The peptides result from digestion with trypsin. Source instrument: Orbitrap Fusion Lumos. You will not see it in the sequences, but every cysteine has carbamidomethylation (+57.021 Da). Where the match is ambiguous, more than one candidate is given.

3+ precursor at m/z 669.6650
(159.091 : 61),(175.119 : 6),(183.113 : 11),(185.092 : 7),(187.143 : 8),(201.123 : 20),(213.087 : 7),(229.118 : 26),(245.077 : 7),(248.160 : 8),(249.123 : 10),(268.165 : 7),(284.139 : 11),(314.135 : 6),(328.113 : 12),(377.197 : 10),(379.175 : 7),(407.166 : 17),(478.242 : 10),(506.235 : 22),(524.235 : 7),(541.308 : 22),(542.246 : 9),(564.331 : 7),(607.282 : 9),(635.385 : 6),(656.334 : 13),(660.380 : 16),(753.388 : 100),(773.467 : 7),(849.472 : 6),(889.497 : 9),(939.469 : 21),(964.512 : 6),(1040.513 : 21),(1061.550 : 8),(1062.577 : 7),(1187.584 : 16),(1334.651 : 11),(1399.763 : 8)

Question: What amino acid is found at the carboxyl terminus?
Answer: Lysine, i.e. K.

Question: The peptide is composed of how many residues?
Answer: 17 residues long.

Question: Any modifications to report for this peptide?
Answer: No, there is none to report.

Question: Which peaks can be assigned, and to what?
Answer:
248.16: y2 +TK
541.31: y5 +GHV
656.33: y6 +D
753.39: y7 +P
377.20: y7^2
939.47: y8 +W
1040.51: y9 +T
1187.58: y10 +F
1334.65: y11 +F
229.12: b2 +LD
542.25: b5-H2O
201.12: a2
185.09: int(PD-CO)
213.09: int(PD)
245.08: int(DE)
249.12: int(FT)
284.14: int(WP)
407.17: int(PDGH)
506.24: int(PDGHV)
607.28: int(PDGHVT)
159.09: imm. W

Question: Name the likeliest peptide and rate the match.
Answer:
- LDETTLFFTWPDGHVTK (confidence 99%)

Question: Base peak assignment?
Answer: The peak at m/z 753.388 belongs to y7, i.e. the last 7 residues (PDGHVTK), charge 1+.

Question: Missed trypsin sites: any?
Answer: No.